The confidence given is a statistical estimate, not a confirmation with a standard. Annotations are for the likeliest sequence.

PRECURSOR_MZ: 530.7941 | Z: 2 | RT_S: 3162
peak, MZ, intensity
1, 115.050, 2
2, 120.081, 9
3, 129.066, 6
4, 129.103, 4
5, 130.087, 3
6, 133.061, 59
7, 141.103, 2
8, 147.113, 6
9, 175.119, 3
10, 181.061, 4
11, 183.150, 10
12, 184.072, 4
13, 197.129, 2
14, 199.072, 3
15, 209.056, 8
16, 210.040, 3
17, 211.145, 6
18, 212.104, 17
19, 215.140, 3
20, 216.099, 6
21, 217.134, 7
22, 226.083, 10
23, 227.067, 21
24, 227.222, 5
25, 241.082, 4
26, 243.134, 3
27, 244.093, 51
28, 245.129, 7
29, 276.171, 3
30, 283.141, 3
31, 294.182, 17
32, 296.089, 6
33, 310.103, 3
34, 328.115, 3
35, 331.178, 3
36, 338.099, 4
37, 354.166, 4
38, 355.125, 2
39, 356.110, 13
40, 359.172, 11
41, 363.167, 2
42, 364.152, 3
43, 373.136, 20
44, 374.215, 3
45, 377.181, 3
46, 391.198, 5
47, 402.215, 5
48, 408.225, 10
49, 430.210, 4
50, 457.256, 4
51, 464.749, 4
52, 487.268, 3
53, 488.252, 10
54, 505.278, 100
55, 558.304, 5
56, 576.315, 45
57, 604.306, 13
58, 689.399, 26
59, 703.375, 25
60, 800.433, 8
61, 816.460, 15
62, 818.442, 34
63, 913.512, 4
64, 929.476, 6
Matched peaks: 175.119 (y1 +R); 374.215 (y3 +AQ); 604.306 (y5 +TE); 703.375 (y6 +V); 816.460 (y7 +I); 913.512 (y8 +P); 457.256 (y8++); 245.129 (b2 +FP); 217.134 (a2); 120.081 (imm F)
Best candidate: FPIVTEAQR
Reliability: 90%
Chemical formula: C48H77N13O14
Mass error: +2.2 ppm
Backbone bonds with an ion: 6 of 8
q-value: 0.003
Protein: Zona pellucida sperm-binding protein 3 (zp3, Q9PWC7)
Species: Danio rerio

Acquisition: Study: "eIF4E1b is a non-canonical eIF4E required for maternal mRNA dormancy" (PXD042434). Sample from Danio rerio. Proteolysis was carried out with trypsin. Precursors were fragmented using HCD.